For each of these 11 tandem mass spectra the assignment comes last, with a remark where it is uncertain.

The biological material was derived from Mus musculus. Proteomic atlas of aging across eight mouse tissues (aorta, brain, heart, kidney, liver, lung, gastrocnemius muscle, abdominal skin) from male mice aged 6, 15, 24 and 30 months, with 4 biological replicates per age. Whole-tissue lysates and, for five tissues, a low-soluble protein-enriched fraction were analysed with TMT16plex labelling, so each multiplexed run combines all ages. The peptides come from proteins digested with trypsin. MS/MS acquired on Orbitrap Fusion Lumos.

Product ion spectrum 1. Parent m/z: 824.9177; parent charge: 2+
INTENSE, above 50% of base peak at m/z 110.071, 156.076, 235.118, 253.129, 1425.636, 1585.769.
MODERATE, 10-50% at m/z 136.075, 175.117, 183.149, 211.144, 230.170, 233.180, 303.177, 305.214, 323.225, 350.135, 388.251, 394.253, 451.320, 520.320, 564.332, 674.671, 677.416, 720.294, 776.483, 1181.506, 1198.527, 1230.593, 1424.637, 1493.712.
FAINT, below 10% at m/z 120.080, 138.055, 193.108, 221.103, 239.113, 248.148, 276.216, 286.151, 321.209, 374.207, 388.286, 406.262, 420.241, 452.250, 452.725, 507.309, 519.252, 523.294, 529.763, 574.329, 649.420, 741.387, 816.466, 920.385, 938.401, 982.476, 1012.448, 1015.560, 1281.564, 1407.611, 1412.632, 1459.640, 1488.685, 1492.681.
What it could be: no peptide assigned
Neutral mass: 1647.821 Da

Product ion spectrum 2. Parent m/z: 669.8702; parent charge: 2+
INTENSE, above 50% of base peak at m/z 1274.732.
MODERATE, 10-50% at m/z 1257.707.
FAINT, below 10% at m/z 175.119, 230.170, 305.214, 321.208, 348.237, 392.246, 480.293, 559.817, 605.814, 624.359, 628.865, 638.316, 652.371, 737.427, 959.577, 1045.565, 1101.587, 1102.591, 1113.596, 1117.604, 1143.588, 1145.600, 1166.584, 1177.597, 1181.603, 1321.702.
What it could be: unknown
Neutral mass: 1337.726 Da

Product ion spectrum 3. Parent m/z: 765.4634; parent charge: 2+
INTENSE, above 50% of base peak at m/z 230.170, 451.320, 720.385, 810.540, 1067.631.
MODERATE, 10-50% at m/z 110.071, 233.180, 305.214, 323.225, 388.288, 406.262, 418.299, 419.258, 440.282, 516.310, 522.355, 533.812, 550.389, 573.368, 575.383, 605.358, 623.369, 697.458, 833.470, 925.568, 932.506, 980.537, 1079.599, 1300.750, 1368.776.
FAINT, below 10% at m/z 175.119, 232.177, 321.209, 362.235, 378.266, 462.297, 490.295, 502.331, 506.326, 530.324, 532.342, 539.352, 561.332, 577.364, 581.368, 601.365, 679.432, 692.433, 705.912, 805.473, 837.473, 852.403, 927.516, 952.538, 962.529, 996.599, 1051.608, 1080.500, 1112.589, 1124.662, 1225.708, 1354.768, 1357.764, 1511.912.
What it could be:
1. (+304.21)-NVSDLFVK(+304.21) - outside chance, 20%
2. (+304.21)-NVSDFLVK(+304.21) - outside chance, 20%
Neutral mass: 1528.912 Da
Fragment annotation (top candidate):
305.21: intact tag
419.26: b1
451.32: y1
550.39: y2
577.36: a3
605.36: b3
697.46: y3
720.39: b4
805.47: a5
810.54: y4
833.47: b5
925.57: y5
952.54: a6
962.53: b6-H2O
980.54: b6
1051.61: a7
1079.60: b7

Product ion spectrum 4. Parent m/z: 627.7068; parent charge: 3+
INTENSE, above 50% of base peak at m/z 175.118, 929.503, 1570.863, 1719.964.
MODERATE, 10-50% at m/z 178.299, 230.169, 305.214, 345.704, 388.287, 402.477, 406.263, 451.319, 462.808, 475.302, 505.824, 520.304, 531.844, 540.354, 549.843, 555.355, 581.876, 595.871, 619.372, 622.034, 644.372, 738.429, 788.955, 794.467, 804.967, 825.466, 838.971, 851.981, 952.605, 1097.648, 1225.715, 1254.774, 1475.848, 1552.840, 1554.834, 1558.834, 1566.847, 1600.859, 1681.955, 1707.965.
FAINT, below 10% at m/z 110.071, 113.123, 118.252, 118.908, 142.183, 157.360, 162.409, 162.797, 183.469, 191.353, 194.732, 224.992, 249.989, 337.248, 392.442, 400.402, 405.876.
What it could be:
1. (+304.21)-TNK(+304.21)PSTPTTAVR - uncertain, 60%
Neutral mass: 1880.099 Da
Fragment annotation:
175.12: y1
305.21: intact tag
406.26: b1
520.30: b2
619.37: b6^2
622.03: p-NH3^3
644.37: y6
738.43: y11^2
929.50: y9
952.61: b3
1475.85: y11

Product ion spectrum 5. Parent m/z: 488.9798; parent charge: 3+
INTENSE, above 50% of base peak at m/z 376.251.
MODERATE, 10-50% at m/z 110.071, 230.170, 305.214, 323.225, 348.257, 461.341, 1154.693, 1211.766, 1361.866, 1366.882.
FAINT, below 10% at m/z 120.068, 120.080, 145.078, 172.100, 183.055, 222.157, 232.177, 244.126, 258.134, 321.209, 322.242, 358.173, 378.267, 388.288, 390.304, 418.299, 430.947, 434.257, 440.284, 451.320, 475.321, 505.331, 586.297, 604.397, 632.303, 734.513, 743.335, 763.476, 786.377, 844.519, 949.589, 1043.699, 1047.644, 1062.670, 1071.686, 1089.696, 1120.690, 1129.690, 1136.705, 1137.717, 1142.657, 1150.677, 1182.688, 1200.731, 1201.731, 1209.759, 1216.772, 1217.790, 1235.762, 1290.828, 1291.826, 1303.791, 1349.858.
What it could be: unidentified
Neutral mass: 1463.918 Da

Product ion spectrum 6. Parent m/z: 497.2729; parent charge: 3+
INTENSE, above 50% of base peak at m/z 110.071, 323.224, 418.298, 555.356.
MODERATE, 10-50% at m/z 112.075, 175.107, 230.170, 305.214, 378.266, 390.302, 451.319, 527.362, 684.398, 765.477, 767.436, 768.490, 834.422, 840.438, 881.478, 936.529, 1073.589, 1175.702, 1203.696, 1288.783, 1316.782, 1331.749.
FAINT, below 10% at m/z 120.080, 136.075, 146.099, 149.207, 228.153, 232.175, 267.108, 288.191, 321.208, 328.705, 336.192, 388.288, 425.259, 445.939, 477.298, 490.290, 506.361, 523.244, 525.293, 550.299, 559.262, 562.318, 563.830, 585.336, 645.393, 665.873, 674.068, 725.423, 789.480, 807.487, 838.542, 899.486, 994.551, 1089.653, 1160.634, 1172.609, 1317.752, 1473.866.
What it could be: unassigned
Neutral mass: 1488.797 Da

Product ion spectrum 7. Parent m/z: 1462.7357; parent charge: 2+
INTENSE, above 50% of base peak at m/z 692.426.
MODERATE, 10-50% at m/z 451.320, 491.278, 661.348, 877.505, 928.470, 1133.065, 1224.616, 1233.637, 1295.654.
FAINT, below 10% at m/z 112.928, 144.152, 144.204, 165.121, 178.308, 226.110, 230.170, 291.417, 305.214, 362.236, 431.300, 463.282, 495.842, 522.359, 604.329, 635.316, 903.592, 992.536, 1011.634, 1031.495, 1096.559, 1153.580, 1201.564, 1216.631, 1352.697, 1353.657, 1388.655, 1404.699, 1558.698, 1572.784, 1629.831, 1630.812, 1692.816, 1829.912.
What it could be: unknown
Neutral mass: 2923.457 Da

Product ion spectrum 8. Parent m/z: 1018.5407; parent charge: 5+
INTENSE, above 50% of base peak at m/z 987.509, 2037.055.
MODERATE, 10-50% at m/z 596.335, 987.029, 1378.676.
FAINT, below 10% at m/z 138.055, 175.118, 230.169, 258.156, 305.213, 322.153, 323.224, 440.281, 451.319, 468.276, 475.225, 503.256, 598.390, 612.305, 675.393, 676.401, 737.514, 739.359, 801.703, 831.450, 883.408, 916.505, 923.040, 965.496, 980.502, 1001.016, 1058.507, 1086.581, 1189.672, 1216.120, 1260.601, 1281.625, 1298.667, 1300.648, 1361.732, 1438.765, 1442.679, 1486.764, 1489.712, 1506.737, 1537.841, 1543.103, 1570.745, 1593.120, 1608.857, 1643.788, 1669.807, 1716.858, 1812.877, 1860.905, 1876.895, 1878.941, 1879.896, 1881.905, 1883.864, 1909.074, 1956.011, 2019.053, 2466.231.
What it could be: no reliable match
Neutral mass: 5087.667 Da

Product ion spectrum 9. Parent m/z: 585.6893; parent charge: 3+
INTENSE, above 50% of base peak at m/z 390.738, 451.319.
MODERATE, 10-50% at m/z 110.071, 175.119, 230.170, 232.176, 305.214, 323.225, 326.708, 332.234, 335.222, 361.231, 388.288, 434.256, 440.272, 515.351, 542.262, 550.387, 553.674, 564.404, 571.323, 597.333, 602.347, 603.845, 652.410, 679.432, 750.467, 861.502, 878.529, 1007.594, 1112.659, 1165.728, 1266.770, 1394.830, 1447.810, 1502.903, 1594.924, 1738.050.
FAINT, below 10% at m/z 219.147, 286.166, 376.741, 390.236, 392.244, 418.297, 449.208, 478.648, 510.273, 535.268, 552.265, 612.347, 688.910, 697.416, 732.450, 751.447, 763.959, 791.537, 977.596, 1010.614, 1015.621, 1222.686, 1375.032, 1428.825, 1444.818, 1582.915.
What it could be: none found
Neutral mass: 1754.046 Da

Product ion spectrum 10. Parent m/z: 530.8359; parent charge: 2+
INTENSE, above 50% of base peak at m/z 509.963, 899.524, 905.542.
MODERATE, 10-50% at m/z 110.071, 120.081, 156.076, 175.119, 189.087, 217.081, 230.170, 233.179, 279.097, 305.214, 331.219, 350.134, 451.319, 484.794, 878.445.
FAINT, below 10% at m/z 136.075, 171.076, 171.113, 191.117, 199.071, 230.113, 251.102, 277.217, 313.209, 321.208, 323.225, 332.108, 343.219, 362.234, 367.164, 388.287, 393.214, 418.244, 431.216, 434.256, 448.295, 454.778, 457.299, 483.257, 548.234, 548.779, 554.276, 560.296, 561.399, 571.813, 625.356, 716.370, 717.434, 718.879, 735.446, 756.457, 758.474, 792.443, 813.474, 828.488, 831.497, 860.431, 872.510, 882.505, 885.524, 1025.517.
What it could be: none found
Neutral mass: 1059.657 Da

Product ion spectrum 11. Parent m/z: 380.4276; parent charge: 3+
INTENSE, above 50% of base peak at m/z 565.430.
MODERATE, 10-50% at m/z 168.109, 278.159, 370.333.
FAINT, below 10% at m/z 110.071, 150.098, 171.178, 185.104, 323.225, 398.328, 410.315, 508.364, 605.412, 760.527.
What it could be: no confident match
Neutral mass: 1138.261 Da